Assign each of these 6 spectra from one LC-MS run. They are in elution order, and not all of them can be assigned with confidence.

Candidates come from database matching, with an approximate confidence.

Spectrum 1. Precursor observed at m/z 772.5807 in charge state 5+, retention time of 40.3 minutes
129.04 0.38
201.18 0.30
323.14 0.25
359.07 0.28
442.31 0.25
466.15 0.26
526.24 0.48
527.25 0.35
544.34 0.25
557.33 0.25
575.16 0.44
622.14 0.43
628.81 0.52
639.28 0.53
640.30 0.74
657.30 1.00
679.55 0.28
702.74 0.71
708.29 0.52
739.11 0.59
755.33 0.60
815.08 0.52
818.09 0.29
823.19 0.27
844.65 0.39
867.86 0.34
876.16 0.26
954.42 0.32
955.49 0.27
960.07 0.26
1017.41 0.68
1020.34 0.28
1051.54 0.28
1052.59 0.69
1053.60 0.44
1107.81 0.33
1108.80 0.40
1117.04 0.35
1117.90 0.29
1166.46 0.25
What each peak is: 823.19 is y15 2+, 1017.41 is y19 2+, 1052.59 is y20 2+, 1117.04 is y21 2+, 844.65 is y24 3+, 575.16 is b6, 129.04 is y1-H2O, 359.07 is b4-H2O, 557.33 is b6-H2O, 1166.46 is y22 2+ or b12-H2O
Peptide candidates:
#1 TSSTPTPPQSTVGSAEVQAN[Deamidated]GESVHHVTVVVRPDDGSK	0.30

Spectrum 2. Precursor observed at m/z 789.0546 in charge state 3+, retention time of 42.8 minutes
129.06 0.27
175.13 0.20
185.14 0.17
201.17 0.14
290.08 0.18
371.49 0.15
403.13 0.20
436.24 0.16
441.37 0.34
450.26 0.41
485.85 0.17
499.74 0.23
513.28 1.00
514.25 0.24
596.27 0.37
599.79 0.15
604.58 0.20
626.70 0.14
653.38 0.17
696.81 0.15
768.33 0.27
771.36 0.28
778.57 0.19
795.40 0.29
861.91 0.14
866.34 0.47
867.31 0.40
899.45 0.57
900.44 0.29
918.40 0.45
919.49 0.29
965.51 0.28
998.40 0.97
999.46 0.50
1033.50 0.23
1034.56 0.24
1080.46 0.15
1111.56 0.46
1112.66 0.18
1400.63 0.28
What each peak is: 175.13 is y1, 513.28 is y4, 795.40 is y6, 866.34 is y7, 965.51 is y8, 1080.46 is y9, 371.49 is b6 2+, 899.45 is b8, 450.26 is b8 2+, 499.74 is b9 2+, 1111.56 is b10, 599.79 is b11 2+, 1400.63 is b13, 596.27 is y5-H3PO4, 768.33 is y7-H3PO4, 918.40 is b17-H2O 2+ or b17-NH3 2+, 998.40 is y18 2+ or b9, 514.25 is y4 isotope, 900.44 is b8 isotope, 1112.66 is b10 isotope
Peptide candidates:
#1 VNRNQESAVLSSDVATT[Phospho]PLQR	0.95

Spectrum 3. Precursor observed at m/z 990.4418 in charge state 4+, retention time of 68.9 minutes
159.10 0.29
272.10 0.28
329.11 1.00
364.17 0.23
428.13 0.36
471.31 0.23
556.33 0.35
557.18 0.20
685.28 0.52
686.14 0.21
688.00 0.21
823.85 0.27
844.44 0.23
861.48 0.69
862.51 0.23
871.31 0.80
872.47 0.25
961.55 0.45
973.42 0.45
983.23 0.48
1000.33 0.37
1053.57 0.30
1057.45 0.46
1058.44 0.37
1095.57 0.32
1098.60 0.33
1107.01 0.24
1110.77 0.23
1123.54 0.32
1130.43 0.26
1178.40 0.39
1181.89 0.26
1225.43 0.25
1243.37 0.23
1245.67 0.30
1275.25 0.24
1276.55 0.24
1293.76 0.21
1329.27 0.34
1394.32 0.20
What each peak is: 272.10 is y2, 329.11 is y3, 428.13 is y4, 556.33 is y5, 685.28 is y6, 871.31 is y7, 1000.33 is y8, 364.17 is b3, 861.48 is b8, 1057.45 is b10, 1181.89 is b21 2+, 1293.76 is y22-H3PO4 2+, 1329.27 is y23-H3PO4 2+, 159.10 is W immonium, 686.14 is y6 isotope, 862.51 is b8 isotope, 872.47 is y7 isotope, 1058.44 is b10 isotope
Peptide candidates:
#1 IHINNGPDPVFATEEVNKEEQEGS[Phospho]DEEWEQVGPR	0.75
#2 IHINNGPDPVFAT[Phospho]EEVNKEEQEGSDEEWEQVGPR	0.10
The fragments leave the site open.

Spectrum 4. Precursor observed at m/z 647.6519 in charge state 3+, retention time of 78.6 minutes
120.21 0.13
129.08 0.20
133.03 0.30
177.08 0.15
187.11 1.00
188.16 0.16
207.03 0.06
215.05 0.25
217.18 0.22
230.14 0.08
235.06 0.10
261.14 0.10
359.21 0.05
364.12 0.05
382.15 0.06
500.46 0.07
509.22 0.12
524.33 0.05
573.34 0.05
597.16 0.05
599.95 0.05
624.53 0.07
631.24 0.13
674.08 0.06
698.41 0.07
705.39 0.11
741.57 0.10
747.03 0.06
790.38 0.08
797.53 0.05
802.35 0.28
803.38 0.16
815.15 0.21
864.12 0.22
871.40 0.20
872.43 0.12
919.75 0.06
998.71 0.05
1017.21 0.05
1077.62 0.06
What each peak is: 509.22 is y5, 705.39 is y7, 802.35 is y8, 599.95 is y11 2+, 747.03 is y13 2+, 790.38 is y14 2+, 864.12 is y15 2+, 215.05 is b2, 129.08 is y1-H2O, 230.14 is y2-H2O, 500.46 is y10-H3PO4 2+, 624.53 is y12-H3PO4 2+, 741.57 is y14-H3PO4 2+, 815.15 is y15-H3PO4 2+, 187.11 is a2, 871.40 is y9-H3PO4 or y16-H3PO4 2+, 120.21 is F immonium, 803.38 is y8 isotope
Peptide candidates:
#1 TLFSFFTKS[Phospho]PPVSSSTK	0.95

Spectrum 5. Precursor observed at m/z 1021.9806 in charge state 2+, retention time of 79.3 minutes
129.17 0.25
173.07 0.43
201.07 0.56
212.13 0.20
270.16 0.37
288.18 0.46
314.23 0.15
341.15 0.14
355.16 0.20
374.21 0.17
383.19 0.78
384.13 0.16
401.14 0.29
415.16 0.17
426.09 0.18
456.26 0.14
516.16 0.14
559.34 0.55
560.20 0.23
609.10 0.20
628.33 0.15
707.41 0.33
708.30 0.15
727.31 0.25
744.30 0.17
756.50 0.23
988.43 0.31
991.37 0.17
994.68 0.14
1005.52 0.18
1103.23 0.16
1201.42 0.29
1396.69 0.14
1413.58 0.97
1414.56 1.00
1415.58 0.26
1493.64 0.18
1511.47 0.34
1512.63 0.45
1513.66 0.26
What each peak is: 288.18 is y2, 559.34 is y5, 1201.42 is y11, 1414.56 is y13, 1511.47 is y14, 756.50 is y14 2+, 201.07 is b2, 401.14 is b4, 628.33 is y6-H3PO4, 727.31 is y7-H3PO4, 988.43 is y10-H3PO4, 1413.58 is y14-H3PO4, 1493.64 is y14-H2O, 707.41 is y14-H3PO4 2+, 383.19 is b4-H2O, 173.07 is a2, 270.16 is y2-H2O or b3-H2O, 384.13 is b4-H2O isotope, 560.20 is y5 isotope, 1415.58 is y13 isotope
Peptide candidates:
#1 TVSLMPNVDSSSVS[Phospho]PSSIR	0.95

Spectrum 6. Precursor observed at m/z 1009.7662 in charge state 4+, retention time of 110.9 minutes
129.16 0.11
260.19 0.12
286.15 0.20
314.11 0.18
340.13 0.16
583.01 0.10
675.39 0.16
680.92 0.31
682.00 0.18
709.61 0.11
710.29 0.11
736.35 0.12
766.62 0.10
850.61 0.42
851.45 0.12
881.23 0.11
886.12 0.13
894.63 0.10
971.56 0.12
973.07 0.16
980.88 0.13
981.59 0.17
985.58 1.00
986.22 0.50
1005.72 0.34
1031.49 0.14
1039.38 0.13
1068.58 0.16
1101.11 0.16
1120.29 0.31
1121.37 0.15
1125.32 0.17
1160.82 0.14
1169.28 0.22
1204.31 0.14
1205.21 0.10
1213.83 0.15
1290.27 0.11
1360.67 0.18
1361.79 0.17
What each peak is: 260.19 is y2, 583.01 is y10 2+, 1360.67 is y12, 680.92 is y12 2+, 850.61 is y15 2+, 1125.32 is y20 2+, 1160.82 is y21 2+, 1204.31 is y22 2+, 1101.11 is y29 3+, 286.15 is b3, 736.35 is b7, 675.39 is b12 2+, 894.63 is b16 2+, 980.88 is b18 2+, 1031.49 is b19 2+, 1169.28 is b21 2+, 129.16 is y1-H2O, 710.29 is b13-H3PO4 2+, 766.62 is b14-H3PO4 2+, 881.23 is b17-H3PO4 2+, 1120.29 is b21-H3PO4 2+, 985.58 is parent-H3PO4 4+, 1361.79 is y12 isotope
Peptide candidates:
#1 GLDISHISQRLES[Phospho]LSAATTFEPLEPVKDTDIQGFLK	0.50
#2 GLDISHIS[Phospho]QRLESLSAATTFEPLEPVKDTDIQGFLK	0.15
#3 GLDISHISQRLESLS[Phospho]AATTFEPLEPVKDTDIQGFLK	0.10
#4 GLDIS[Phospho]HISQRLESLSAATTFEPLEPVKDTDIQGFLK	0.05
The fragments leave the site open.

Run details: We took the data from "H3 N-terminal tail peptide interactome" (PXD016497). Material from Xenopus laevis was analysed. The study asks why the histone variant H3.3, and in particular its serine 31, is required for Xenopus gastrulation. Biotinylated H3.3 N-terminal tail peptides (wild type, S31A, phospho-mimic S31D) were used as baits in pull-downs from interphase or mitotic Xenopus egg extracts to identify proteins attracted or repelled by the S31 change. Experimental condition: material: egg extract; extract: biotinylated H3.3 N-terminal tail peptide pull-down, streptavidin beads. The protease here was trypsin. The instrument was Orbitrap Fusion, and the fragmentation method was HCD. MS2 resolution: low (0.5 m/z tolerance).